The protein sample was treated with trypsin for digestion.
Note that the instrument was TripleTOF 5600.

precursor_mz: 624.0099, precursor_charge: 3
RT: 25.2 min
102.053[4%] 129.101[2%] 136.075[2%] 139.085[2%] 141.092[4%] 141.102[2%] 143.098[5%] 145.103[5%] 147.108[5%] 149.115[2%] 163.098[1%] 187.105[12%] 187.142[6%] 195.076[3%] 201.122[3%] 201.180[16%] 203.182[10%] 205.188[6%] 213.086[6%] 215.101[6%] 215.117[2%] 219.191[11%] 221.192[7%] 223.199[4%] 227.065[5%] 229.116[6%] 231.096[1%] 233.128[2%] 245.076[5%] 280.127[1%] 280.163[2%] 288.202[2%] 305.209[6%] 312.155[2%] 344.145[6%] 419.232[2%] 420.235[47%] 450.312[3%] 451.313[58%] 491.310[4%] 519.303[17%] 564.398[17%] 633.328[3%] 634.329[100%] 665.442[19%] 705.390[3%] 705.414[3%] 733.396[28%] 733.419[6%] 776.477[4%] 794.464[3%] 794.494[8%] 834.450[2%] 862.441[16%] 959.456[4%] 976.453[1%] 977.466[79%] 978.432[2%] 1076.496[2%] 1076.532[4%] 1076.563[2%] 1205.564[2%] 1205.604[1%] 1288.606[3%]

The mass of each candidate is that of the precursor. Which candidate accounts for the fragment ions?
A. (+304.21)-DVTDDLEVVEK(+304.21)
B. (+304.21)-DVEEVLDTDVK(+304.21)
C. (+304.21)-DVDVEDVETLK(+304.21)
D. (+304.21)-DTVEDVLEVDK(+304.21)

Final answer: C, (+304.21)-DVDVEDVETLK(+304.21). Counting the matched b and y ions gives 3 for A, 4 for B, 12 for C and 5 for D.

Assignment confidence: high
Peak labels:
m/z 451.313: y1
m/z 564.398: y2
m/z 665.442: y3
m/z 794.494: y4
m/z 420.235: b1
m/z 519.303: b2
m/z 634.329: b3
m/z 733.396: b4
m/z 862.441: b5
m/z 977.466: b6
m/z 1076.532: b7
m/z 1205.564: b8
m/z 776.477: y4-H2O
m/z 959.456: b6-H2O
m/z 1288.606: b9-H2O
m/z 491.310: a2
m/z 187.105: internal-VD-CO
m/z 201.122: internal-VE-CO
m/z 213.086: internal-ET-H2O
m/z 215.101: internal-VD
m/z 227.065: internal-ED-H2O
m/z 229.116: internal-VE
m/z 231.096: internal-ET
m/z 245.076: internal-ED
m/z 344.145: internal-DVE
m/z 102.053: imm(E)
m/z 305.209: whole tag